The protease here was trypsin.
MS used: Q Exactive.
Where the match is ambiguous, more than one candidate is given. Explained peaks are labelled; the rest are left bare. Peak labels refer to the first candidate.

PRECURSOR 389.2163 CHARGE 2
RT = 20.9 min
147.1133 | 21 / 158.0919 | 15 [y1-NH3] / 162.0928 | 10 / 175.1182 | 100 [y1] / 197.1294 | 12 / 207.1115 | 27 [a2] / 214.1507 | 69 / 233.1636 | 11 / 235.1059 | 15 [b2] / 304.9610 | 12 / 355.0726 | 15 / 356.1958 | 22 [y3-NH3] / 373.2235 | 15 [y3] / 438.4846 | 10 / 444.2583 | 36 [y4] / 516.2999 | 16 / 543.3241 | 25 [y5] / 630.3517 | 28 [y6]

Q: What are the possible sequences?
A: FSVAPTR (prob. 98%)